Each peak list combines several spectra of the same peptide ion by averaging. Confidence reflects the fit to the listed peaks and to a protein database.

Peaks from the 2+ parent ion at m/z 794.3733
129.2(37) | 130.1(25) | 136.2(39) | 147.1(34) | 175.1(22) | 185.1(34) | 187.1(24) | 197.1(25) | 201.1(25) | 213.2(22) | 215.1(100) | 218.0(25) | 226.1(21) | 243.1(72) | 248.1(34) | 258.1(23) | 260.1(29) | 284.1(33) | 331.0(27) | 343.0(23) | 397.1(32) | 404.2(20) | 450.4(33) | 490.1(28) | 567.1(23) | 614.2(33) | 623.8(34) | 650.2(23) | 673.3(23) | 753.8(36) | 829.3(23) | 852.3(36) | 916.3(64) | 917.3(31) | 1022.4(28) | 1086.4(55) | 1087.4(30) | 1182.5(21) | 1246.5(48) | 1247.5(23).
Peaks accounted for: {"136.2": "imm(Y)", "147.1": "y1", "215.1": "a2", "226.1": "b2-17", "243.1": "b2", "248.1": "y2", "404.2": "y4", "567.1": "y5", "623.8": "y11^2", "673.3": "y12^2", "829.3": "y7", "916.3": "y8", "917.3": "y8 isotope", "1086.4": "y10", "1087.4": "y10 isotope", "1246.5": "y11", "1247.5": "y11 isotope"}
ID: EIVC[Carbamidomethyl]GLSDM[Oxidation]YGVTK
Probability correct: 0.99
Cleavages seen: 9 of 13

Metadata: This sample is of Zea mays origin. Ion dissociation was performed by HCD. The fragment scans are low resolution (about ±0.5 m/z).